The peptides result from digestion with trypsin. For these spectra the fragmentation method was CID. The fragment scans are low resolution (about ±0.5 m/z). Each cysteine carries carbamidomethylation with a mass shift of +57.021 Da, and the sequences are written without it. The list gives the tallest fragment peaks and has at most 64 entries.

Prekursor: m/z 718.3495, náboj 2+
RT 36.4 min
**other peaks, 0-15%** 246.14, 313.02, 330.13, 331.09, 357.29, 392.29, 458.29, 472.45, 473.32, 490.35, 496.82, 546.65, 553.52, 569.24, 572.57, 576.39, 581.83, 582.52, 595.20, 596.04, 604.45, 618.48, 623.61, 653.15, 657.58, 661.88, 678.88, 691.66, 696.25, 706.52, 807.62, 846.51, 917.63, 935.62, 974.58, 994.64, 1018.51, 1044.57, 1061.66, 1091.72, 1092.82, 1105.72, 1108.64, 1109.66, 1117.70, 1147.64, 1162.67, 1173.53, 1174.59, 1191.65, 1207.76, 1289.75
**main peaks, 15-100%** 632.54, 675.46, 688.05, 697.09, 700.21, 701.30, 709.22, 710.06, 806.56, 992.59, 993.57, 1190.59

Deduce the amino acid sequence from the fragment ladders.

The precursor sits at m/z 718.3495 with charge 2+, so the neutral mass is 1434.684 Da.

For the y series, read from the C-terminus and start from water plus a proton (19.018):
y? 490.35: +471.33 = an unresolved gap
y? 618.48: +128.13 = K/Q
y? 806.56: +188.08 = a gap that fits G + M, or S + T (order open)
y? 935.62: +129.06 = E
y? 992.59: +56.97 = G
y? 1105.72: +113.13 = L/I
From the last y ion up to MH+: 329.97 = an unresolved gap

The b-ion series, read from the N-terminus, with a start of 1.007 (one proton):
b? 331.09: +330.08 = an unresolved gap
b? 1061.66: +730.57 = an unresolved gap
b? 1190.59: +128.93 = E
b? 1289.75: +99.16 = V
Between the last b ion and the whole peptide (MH+ - H2O): 127.93 = K/Q

The complement of y 490.35 lies 115.31 from b 1061.66: D

Together the steps give [330.08 Da]LGE[188.08 Da](K/Q)DEV(K/Q), with each open stretch written as its mass. Read L as L or I.

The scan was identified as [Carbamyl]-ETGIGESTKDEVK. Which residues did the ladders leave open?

330.08 Da is [Carbamyl]-ETG, whose residues add up to 330.118.
188.08 Da is ST, whose residues add up to 188.080.
The peptide's calculated mass is 1434.684 Da.

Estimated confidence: high
Labelled peaks:
ion	m/z
a2 or y2	246.14
b3-H2O	313.02
b3	331.09
y3-H2O	357.29
y4-H2O	472.45
y4	490.35
y9++	496.82
y10++	553.52
y11++	581.83
y5	618.48
y12++	632.54
prec-H2O++	709.22
y7	806.56
y7 iso1	807.62
y8-H2O	917.63
y8	935.62
y9-H2O	974.58
y9	992.59
y9 iso1	993.57
b10-NH3	1044.57
b10	1061.66
y10	1105.72
b11-NH3	1173.53
b11-NH3 iso1	1174.59
b11	1190.59
b11 iso1	1191.65
b12	1289.75